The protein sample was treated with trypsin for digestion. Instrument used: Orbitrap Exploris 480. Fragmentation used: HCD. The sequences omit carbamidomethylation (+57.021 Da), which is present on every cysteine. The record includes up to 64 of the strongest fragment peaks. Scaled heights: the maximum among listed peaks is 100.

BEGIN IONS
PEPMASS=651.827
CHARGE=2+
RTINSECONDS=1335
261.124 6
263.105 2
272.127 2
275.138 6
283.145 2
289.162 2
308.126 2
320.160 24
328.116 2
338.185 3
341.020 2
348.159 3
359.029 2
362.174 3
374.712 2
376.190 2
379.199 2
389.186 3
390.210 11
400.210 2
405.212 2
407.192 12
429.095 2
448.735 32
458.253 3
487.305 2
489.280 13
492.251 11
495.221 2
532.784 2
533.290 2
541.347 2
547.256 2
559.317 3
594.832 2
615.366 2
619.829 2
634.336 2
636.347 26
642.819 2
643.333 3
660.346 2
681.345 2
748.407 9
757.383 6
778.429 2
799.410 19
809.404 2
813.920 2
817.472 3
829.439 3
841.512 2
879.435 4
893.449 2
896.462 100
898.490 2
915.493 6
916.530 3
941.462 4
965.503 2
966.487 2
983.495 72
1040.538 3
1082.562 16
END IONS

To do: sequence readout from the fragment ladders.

Precursor at m/z 651.827 and 2+, hence neutral mass 1301.639 Da.

For the y series, read from the C-terminus and start from water plus a proton (19.018):
y2 289.162: +270.144 = maybe N + R; order not shown
y3 390.210: +101.048 = T
y4 489.280: +99.070 = V
y5 636.347: +147.067 = F
y6 799.410: +163.063 = Y
y7 896.462: +97.052 = P
y8 983.495: +87.033 = S
y9 1082.562: +99.067 = V
Mass difference, last y ion to MH+: 220.08 = maybe G + Y; order not shown

b ions read from the N-terminal end; the starting point is a proton (1.007):
b 320.160: +319.153 = maybe R + Y; order not shown
b 407.192: +87.032 = S

Putting the steps together: [220.08 Da]VSPYFVT[270.144 Da]. This is not a full sequence.

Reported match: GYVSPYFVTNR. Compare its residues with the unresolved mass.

220.08 Da is GY, whose residues add up to 220.085.
270.144 Da is NR, whose residues add up to 270.144.
Peptide mass: 1301.640 Da (calculated).

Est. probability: 99%
Identified fragments: 261.124 PY internal | 289.162 y2 | 320.160 b3 | 379.199 a4 | 389.186 b4-H2O | 390.210 y3 | 400.210 y6++ | 407.192 b4 | 448.735 y7++ | 489.280 y4 | 492.251 y8++ | 495.221 SPYF internal | 532.784 y9-H2O++ | 533.290 y9-H2O++ M+1 | 636.347 y5 | 642.819 prec-H2O++ | 799.410 y6 | 879.435 y7-NH3 | 896.462 y7 | 983.495 y8 | 1082.562 y9